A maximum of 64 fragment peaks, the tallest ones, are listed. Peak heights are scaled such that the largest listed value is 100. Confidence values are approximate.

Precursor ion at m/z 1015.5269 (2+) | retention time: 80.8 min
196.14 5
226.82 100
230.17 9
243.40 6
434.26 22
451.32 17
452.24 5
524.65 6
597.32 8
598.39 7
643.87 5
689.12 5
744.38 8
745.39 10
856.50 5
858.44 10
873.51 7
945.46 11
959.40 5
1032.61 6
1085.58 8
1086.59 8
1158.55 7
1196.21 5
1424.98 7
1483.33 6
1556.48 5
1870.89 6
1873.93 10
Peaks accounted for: y1 at 451.32; y2 at 598.39; y4 at 873.51; y6 at 1085.58; b1 at 434.26; b2 at 597.32; b3 at 744.38; b4 at 858.44; b5 at 945.46; y4-NH3 at 856.50; y6 iso1 at 1086.59
Call: (+304.21)-EYFNSPDQFFK(+304.21)
Reliability: near certain, 99%
Calculated mass: 2029.0442 Da; Precursor error: -2.5 ppm; Matched intensity: 35%; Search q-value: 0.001; Protein: tRNA uridine(34) hydroxylase (trhO, Q6ML86); Position in protein: 69-79; Species: Bdellovibrio bacteriovorus; Order not fixed by the main ion series: P6-D7, Q8-F9

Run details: The sample comes from Bdellovibrio bacteriovorus HD100. Experimental condition: strain: HD100 and K-12 MG1655; material: cell pellet; genotype: wild type; medium: Ca/HEPES buffer. Protease for the digest: trypsin. Acquisition instrument: Orbitrap Fusion Lumos.